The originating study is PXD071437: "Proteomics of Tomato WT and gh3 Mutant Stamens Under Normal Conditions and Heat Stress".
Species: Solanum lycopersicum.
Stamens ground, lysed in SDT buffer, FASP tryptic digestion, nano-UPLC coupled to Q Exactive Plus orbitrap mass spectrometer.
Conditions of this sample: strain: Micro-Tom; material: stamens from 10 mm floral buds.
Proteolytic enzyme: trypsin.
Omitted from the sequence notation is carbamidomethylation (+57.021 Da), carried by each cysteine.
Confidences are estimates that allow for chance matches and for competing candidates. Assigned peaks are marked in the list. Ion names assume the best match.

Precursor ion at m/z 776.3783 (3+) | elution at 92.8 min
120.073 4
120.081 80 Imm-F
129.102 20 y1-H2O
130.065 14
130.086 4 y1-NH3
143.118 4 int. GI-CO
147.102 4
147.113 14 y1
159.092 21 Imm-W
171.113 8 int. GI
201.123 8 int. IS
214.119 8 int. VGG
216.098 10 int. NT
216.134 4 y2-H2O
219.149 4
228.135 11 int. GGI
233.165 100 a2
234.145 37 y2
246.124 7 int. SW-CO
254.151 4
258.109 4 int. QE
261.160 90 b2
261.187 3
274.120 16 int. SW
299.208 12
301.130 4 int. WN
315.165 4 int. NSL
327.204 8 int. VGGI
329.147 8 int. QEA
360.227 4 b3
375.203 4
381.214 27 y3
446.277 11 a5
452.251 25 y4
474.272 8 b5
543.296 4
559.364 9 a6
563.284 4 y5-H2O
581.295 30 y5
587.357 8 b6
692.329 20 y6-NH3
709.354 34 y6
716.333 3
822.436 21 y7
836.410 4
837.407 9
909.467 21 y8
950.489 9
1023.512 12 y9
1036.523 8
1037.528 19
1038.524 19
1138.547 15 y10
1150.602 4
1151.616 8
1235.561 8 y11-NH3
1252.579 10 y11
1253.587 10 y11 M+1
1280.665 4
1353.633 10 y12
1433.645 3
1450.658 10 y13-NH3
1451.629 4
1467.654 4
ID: LFVGGISWNTNDNSLQEAFSK
Estimated probability: 99%
Modifications: none
Elemental formula: C104H155N27O34
Calculated monoisotopic mass: 2326.1230 Da
Precursor mass error: -4.3 ppm
Backbone bonds with an ion: 16 of 20
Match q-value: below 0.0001
Protein match: RRM domain-containing protein (LOC101254436, A0A3Q7JFQ6)
Protein positions: 42-62
Species: Solanum lycopersicum
Measured neutral mass: 2326.113 Da